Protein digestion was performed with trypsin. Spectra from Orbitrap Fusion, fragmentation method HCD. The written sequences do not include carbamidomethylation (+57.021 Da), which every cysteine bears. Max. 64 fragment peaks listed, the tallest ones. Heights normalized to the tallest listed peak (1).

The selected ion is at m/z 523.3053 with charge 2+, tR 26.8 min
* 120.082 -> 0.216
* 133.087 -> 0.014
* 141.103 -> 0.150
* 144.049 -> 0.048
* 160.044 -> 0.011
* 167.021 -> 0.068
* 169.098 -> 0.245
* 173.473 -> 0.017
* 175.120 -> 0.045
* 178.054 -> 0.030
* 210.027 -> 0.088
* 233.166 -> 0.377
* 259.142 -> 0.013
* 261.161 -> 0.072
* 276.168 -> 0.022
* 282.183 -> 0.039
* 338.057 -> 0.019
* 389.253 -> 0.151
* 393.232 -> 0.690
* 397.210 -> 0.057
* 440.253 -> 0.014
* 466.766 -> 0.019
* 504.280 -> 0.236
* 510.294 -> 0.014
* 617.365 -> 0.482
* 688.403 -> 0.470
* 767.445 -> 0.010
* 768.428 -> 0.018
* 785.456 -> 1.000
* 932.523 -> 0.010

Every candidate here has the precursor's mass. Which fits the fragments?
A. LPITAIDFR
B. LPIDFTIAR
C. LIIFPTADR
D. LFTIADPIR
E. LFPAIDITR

Best fit: E
Count the b and y ions that match: 3 for A, 3 for B, 3 for C, 6 for D and 11 for E.

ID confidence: 0.99
Fragment matches: 785.456: y7; 393.232: y7^2; 617.365: y5; 688.403: y6; 233.166: a2; 169.098: int. PA; 504.280: y4; 120.082: F immonium; 389.253: y3; 141.103: int. PA-CO; 261.161: b2; 397.210: int. PAID; 175.120: y1; 282.183: int. PAI; 276.168: y2; 466.766: y8^2; 768.428: y7-NH3; 510.294: int. PAIDI; 259.142: y2-NH3; 767.445: y7-H2O; 932.523: y8